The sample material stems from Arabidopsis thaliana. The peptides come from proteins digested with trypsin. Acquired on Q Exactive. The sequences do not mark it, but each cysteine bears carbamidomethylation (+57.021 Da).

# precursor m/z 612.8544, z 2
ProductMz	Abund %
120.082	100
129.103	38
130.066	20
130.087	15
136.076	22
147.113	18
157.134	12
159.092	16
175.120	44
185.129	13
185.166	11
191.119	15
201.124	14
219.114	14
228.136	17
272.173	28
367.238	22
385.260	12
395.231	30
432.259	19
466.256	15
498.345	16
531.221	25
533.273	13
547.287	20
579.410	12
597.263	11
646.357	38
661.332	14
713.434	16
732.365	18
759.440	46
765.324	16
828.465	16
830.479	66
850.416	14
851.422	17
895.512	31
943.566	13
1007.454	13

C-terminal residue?
Arginine, symbol R.

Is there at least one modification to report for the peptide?
Yes, report cyclisation to pyroglutamate on the N-terminus.

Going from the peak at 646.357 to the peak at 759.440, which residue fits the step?
The separation is 113.083, consistent with leucine or isoleucine (L/I) at residue mass 113.084.

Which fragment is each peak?
y(1): 175.120
a(4): 367.238
b(4): 395.231
y(3): 432.259
y(4): 547.287
y(5): 646.357
y(6): 759.440
y(7): 830.479
y(8): 943.566

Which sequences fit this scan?
- [Gln->pyro-Glu]-QAVIALVDKER	99%

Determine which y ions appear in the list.
y1, y3, y4, y5, y6, y7 and y8.